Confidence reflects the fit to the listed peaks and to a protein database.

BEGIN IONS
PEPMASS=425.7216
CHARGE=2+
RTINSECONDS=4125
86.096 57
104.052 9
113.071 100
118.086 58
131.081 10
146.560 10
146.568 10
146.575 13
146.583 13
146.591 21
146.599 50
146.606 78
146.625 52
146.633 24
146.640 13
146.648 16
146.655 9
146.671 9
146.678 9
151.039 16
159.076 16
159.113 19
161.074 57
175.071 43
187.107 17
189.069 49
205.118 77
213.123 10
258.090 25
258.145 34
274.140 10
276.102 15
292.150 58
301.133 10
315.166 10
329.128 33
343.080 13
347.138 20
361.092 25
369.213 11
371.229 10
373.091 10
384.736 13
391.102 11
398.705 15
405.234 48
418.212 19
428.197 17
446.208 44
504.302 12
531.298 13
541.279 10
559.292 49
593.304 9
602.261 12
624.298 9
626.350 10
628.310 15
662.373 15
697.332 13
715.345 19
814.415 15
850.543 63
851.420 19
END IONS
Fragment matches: {"y(1) +V": 118.09, "y(2) +S": 205.12, "y(3) +S": 292.15, "y(4) +I": 405.23, "y(5) +V": 504.30, "y(7) +SA": 662.37, "b(2) +GM": 189.07, "b(3) +S": 276.10, "b(4) +A": 347.14, "b(5) +V": 446.21, "b(6) +I": 559.29, "y(2)-H2O": 187.11, "y(3)-H2O": 274.14, "b(3)-H2O": 258.09, "b(4)-H2O": 329.13, "b(5)-H2O": 428.20, "b(6)-H2O": 541.28, "b(7)-H2O": 628.31, "b(8)-H2O": 715.35, "a(2)": 161.07, "a(5)": 418.21, "a(6)": 531.30, "internal SA-CO": 131.08, "internal SA": 159.08, "internal SS": 175.07, "internal SAV": 258.15, "internal SAVI": 371.23, "imm L/I": 86.10, "imm M": 104.05}
Possible identities:
#1 GMSAVISSV, confident
PTMs: none | Theoretical neutral mass: 849.4266 Da | Matched intensity: 54% | Bonds covered: 7 of 8 | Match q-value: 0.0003 | Protein match: E3 ubiquitin-protein ligase RNF139 (RNF139, Q8WU17) | Location: 293-301 | Taxon: Homo sapiens | Precursor neutral mass: 849.429 Da

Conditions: The sample was obtained from Homo sapiens. The sample: run type: fraction series; strain: SK-N-MC expressing HLA-A*02:01; material: cells; health: Ewing sarcoma; treatment: untreated; extract: HLA class I peptides (bb7.2 immunoprecipitation); fraction: 10. Protease: none. The peptides were measured on Orbitrap Fusion.